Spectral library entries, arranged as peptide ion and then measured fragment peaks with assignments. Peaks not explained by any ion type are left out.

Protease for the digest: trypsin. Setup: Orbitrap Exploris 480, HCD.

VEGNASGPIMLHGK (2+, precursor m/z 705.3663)
```text
102.056	6 [imm. E]
110.072	7 [imm. H]
129.103	17 [y1-H2O]
147.114	7 [y1]
172.072	10 [int GN]
186.126	5 [y2-H2O]
201.124	57 [a2]
204.135	25 [y2]
229.119	55 [b2]
243.111	8 [int GNA]
283.104	8 [int EGN-H2O]
286.142	12 [b3]
301.115	12 [int EGN]
323.186	5 [y3-H2O]
341.195	44 [y3]
400.184	13 [b4]
426.747	5 [y8²⁺]
443.230	7 [a5]
454.200	5 [b5-NH3]
454.282	23 [y4]
470.262	5 [y9²⁺]
471.221	16 [b5]
505.782	6 [y10²⁺]
562.800	6 [y11²⁺]
582.307	6 [y12-H2O²⁺]
582.805	7 [y12-NH3²⁺]
585.321	29 [y5]
591.314	18 [y12²⁺]
646.828	8 [y13-H2O²⁺]
647.330	9 [y13-NH3²⁺]
649.356	9 [int PIMLHG]
655.837	11 [y13²⁺]
696.363	6 [precursor-H2O²⁺]
696.858	14 [precursor-NH3²⁺]
795.461	41 [y7]
852.481	79 [y8]
921.508	5 [y9-H2O]
939.514	100 [y9]
1010.549	41 [y10]
1124.584	10 [y11]
1164.596	14 [y12-NH3]
1181.616	65 [y12]
1310.665	5 [y13]
```
Reliability: 0.99

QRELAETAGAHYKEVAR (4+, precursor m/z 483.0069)
```text
101.072	6 [a1]
102.056	32 [imm. E]
110.072	26 [imm. H]
136.076	5 [imm. Y]
145.098	12 [int TA-CO]
173.093	8 [int TA]
175.120	13 [y1]
201.089	6 [int AE]
207.610	5 [b3²⁺]
246.158	5 [y2]
264.151	10 [b4²⁺]
266.126	10 [int GAH]
299.671	5 [b5²⁺]
345.225	10 [y3]
355.187	5 [b6-H2O²⁺]
364.193	5 [b6²⁺]
367.868	6 [y10³⁺]
383.215	6 [y6²⁺]
397.187	11 [b3-NH3]
405.712	6 [b7-H2O²⁺]
414.212	28 [b3]
451.748	39 [y7²⁺]
469.747	5 [b9-H2O²⁺]
478.757	10 [y8-NH3²⁺]
487.266	15 [y8²⁺]
499.301	10 [a4]
510.269	17 [b4-NH3]
515.778	100 [y9²⁺]
527.298	56 [b4]
551.296	93 [y10²⁺]
570.341	10 [a5]
580.321	6 [b5-H2O]
581.309	20 [b5-NH3]
592.817	9 [y11-H2O²⁺]
598.335	53 [b5]
601.821	96 [y11²⁺]
657.337	40 [y12-H2O²⁺]
666.342	34 [y12²⁺]
699.382	6 [a6]
701.858	5 [y13²⁺]
702.361	6 [y13²⁺+i]
710.353	7 [b6-NH3]
727.377	33 [b6]
765.429	49 [y6]
902.497	14 [y7]
1030.559	8 [y9]
```
Reliability: 0.99

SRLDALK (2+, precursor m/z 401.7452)
```text
101.108	2 [imm. K]
129.103	43 [y1-H2O]
130.087	46 [y1-NH3]
147.114	59 [y1]
227.115	6 [b2-NH3]
242.188	1 [y2-H2O]
244.141	3 [b2]
260.199	7 [y2]
272.149	1 [b5²⁺]
300.156	1 [int LDA]
331.236	11 [y3]
393.232	4 [precursor-NH3²⁺]
446.262	2 [y4]
455.223	2 [b4-NH3]
472.254	55 [b4]
515.297	6 [a5]
526.262	3 [b5-NH3]
543.292	100 [b5]
559.346	4 [y5]
628.381	40 [a6]
656.376	68 [b6]
```
Reliability: 0.95